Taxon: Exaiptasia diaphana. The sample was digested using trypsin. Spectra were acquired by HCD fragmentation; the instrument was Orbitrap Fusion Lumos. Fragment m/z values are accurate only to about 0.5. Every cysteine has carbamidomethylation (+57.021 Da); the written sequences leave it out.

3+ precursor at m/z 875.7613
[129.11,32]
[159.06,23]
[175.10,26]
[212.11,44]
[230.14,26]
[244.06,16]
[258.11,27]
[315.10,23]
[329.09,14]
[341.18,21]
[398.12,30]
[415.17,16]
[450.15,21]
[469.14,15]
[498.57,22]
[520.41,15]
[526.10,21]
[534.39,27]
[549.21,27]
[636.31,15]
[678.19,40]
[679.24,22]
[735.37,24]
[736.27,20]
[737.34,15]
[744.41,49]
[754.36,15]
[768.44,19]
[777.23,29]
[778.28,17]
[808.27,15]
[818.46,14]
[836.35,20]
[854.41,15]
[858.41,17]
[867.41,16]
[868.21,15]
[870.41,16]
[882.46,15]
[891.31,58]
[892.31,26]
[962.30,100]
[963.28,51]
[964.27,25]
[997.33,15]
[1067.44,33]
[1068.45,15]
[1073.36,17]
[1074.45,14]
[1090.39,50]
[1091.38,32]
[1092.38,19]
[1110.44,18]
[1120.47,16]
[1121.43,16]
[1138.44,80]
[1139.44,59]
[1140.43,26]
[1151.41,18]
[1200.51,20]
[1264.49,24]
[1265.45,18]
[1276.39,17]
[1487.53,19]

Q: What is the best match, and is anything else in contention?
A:
1) LKEHGAVFNAAPNWQANVEVCDR (0.99)

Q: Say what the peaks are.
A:
159.06,imm(W)
175.10,y1
450.15,y3
534.39,b10²⁺
549.21,y4
636.31,b6
678.19,y5
679.24,y5+i
735.37,b7
744.41,y12²⁺
768.44,b14²⁺
777.23,y6
778.28,y6+i
854.41,a8
882.46,b8
891.31,y7
892.31,y7+i
962.30,y8
963.28,y8+i
1067.44,b10
1068.45,b10+i
1073.36,y9-NH3
1074.45,y9-NH3+i
1090.39,y9
1091.38,y9+i
1120.47,b11-H2O
1138.44,b11
1139.44,b11+i
1276.39,y10
1487.53,y12

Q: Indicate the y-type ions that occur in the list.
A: y1, y3, y4, y5, y6, y7, y8, y9, y10 and y12.